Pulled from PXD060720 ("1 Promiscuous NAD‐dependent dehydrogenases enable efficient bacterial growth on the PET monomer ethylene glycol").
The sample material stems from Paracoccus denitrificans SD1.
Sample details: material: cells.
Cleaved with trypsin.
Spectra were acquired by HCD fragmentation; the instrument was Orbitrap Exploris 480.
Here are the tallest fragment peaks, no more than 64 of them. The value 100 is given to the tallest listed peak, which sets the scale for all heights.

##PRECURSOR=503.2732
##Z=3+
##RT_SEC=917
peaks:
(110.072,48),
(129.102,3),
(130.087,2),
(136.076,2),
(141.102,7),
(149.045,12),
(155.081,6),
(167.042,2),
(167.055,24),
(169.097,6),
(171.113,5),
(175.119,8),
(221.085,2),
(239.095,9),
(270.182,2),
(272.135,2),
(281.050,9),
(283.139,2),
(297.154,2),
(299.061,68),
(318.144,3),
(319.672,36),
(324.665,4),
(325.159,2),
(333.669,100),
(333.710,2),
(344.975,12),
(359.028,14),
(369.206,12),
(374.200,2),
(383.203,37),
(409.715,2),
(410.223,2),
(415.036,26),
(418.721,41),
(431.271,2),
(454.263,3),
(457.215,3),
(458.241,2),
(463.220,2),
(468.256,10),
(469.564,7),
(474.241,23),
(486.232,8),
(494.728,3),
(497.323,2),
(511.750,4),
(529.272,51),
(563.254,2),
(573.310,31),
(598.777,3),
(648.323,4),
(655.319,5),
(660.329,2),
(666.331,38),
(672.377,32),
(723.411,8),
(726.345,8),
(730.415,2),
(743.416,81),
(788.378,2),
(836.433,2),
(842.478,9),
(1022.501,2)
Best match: RVTGDHVAVVGQNR
Match confidence: 99%
Modified residues: none; Molecular formula: C62H106N24O20; Calculated mass: 1506.8015 Da; Error: -2.5 ppm; Explained intensity: 62%; Backbone bonds with an ion: 7 of 13; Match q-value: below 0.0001; Protein's organism: Paracoccus denitrificans; Measured neutral mass: 1506.798 Da
Interpreted peaks: 175.119 [y1], 474.241 [y4], 573.310 [y5], 672.377 [y6], 743.416 [y7], 842.478 [y8], 529.272 [b5], 666.331 [b6], 333.669 [b6^2], 383.203 [b7^2], 836.433 [b8], 418.721 [b8^2], 468.256 [b9^2], 272.135 [y2-NH3], 457.215 [y4-NH3], 648.323 [b6-H2O], 324.665 [b6-H2O^2], 325.159 [b6-NH3^2], 374.200 [b7-H2O^2], 409.715 [b8-H2O^2], 171.113 [int(VA)], 270.182 [int(VAV)], 110.072 [H immonium]